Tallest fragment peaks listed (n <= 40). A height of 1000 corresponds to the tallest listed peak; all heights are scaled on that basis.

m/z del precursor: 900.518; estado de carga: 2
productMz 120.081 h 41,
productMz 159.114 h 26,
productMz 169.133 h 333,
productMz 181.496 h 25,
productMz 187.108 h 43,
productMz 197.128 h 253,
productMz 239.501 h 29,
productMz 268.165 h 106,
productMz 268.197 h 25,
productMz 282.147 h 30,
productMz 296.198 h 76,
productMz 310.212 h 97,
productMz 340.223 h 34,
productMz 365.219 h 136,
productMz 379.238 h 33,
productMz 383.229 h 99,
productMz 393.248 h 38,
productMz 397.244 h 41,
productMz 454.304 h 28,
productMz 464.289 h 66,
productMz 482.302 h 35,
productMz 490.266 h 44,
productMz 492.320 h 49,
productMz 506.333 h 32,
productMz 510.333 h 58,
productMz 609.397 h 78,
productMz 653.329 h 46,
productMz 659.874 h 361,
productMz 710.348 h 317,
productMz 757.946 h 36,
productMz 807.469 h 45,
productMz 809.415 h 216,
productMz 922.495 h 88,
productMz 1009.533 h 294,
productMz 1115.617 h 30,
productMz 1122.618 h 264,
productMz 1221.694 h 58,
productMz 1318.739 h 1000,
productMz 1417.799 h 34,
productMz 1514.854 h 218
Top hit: VSVPVPVISLVGYTNAGK (confidence 99%)
Elemental formula: C83H138N20O24
Theoretical neutral mass: 1799.0193 Da
Intensity explained: 94%
Bond coverage: 12 of 17
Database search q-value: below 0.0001
Source protein: Hflx-type G domain-containing protein (KIW84_060161, A0A9D4VZB2)
Measured neutral mass: 1799.021 Da
Order not shown by the fragments: V1-S2, T14-K18
Assigned peaks: {"a2+": 159.114, "internal VP-CO": 169.133, "b2+": 187.108, "internal VP": 197.128, "b3-H2O+": 268.165, "internal VPV": 296.198, "internal PVI": 310.212, "b4-H2O+": 365.219, "b4+": 383.229, "internal VPVP": 393.248, "internal PVIS": 397.244, "a5+": 454.304, "b5-H2O+": 464.289, "b5+": 482.302, "y5+": 490.266, "internal PVPVI": 506.333, "internal PVISL": 510.333, "internal PVISLV": 609.397, "y6+": 653.329, "y13++": 659.874, "y7+": 710.348, "y15++": 757.946, "y16++": 807.469, "y8+": 809.415, "y9+": 922.495, "y10+": 1009.533, "y11+": 1122.618, "y12+": 1221.694, "y13+": 1318.739, "y14+": 1417.799, "y15+": 1514.854}

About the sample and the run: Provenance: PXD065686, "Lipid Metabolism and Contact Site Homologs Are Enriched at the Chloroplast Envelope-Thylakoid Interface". Sample organism: Lathyrus oleraceus. Experimental condition: material: chloroplast membrane fraction; extract: sucrose gradient membrane fraction, in-gel tryptic digest. Proteolysis: trypsin. Instrument of acquisition: Orbitrap Eclipse.